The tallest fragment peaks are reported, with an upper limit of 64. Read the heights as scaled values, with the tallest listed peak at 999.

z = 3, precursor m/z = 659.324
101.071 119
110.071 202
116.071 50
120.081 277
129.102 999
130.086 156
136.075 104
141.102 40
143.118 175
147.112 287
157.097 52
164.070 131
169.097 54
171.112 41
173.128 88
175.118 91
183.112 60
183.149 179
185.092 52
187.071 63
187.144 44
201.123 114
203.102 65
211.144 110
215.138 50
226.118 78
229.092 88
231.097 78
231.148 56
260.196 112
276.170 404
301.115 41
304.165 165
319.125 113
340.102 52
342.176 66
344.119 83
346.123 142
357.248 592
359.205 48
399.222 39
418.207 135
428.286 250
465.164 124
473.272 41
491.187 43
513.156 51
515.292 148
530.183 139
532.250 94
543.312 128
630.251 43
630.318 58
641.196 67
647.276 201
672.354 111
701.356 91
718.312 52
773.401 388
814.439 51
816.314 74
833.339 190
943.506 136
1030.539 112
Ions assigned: 147.112 is y1+ +K; 260.196 is y2+ +L; 357.248 is y3+ +P; 428.286 is y4+ +A; 543.312 is y5+ +D; 672.354 is y6+ +E; 773.401 is y7+ +T; 943.506 is y9+ +GI; 1030.539 is y10+ +S; 157.097 is b1+ +[Carbamidomethyl]-V; 304.165 is b2+ +F; 418.207 is b3+ +N; 532.250 is b4+ +N; 647.276 is b5+ +D; 718.312 is b6+ +A; 833.339 is b7+ +D; 130.086 is y1-NH3+; 630.251 is b5-NH3+; 816.314 is b7-NH3+; 129.102 is a1+; 276.170 is a2+; 141.102 is internal-AP-CO; 143.118 is internal-GI-CO; 169.097 is internal-AP; 171.112 is internal-GI; 173.128 is internal-LS-CO; 183.112 is internal-LS-H2O; 183.149 is internal-PL-CO; 187.071 is internal-DA; 187.144 is internal-IT-CO; 201.123 is internal-LS; 203.102 is internal-TE-CO; 211.144 is internal-PL; 215.138 is internal-IT; 229.092 is internal-NN; 231.097 is internal-TE; 301.115 is internal-NDA; 344.119 is internal-NND; 346.123 is internal-TED; 491.187 is internal-FNND; 120.081 is F immonium
Proposed peptide: [Carbamidomethyl]-VFNNDADLSGITEDAPLK
Conf.: 0.85
Next best: -
Mods: carbamidomethylation on the N-terminus
Formula: C85H134N22O32
Calculated monoisotopic mass: 1974.9535 Da
Explained intensity: 77%
Bond coverage: 16 of 17
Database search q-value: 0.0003
Source protein: Alpha-1-antiproteinase (Serpina1, P17475)
Position in protein: 329-346
Residues whose order the peaks leave open: G10-I11

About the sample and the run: The biological material was derived from Rattus norvegicus. Sample details: method: nanoLC-MS/MS, data-dependent acquisition, label-free. enzyme=trypsin.